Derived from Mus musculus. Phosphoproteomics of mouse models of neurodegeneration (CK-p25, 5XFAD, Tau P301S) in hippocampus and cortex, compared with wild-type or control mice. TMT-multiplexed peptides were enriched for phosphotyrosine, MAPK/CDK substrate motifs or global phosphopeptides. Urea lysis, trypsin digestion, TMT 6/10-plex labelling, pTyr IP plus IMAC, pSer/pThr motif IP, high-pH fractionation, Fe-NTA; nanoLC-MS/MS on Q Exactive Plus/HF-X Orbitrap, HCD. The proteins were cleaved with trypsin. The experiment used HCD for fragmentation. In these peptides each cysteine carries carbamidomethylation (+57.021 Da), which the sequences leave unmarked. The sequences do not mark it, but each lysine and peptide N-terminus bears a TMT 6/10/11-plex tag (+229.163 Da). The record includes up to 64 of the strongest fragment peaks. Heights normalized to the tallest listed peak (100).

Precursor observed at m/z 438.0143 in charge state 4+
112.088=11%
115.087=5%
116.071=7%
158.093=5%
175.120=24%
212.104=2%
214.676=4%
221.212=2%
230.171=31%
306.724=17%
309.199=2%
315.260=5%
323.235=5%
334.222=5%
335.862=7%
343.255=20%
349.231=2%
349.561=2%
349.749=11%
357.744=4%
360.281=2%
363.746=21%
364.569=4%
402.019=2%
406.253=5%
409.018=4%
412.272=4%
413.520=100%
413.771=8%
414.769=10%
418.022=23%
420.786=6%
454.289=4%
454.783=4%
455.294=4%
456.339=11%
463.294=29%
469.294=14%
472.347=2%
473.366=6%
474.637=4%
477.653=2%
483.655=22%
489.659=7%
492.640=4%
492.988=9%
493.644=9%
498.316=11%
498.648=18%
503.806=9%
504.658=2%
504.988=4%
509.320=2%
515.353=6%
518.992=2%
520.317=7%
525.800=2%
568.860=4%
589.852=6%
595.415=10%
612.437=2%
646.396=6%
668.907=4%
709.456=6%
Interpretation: LIRNPNS(+79.97)LKR, very high, 99%
Modified residues: phosphorylation on S7
Molecular formula: C68[13C]8H136N21[15N]2O21P
Theoretical neutral mass: 1748.0228 Da
Error: +3.0 ppm
Share of listed intensity explained: 61%
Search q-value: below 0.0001
Observed mass: 1748.028 Da
Assignments:
ion	m/z
imm(R-NH3)	112.088
y1-NH3	158.093
y1	175.120
int. NP	212.104
intact tag	230.171
b3++	306.724
a1	315.260
y3++	323.235
b1	343.255
y4-H3PO4++	357.744
b4++	363.746
b5++	412.272
precursor-H3PO4++++	413.520
precursor-H3PO4++++ isotope	413.771
y5-H3PO4++	414.769
b2	456.339
y6-H3PO4++	463.294
b6++	469.294
b7-H3PO4++	503.806
y2-NH3	515.353
y7-H3PO4++	520.317
b3-NH3	595.415
b3	612.437
b4-NH3	709.456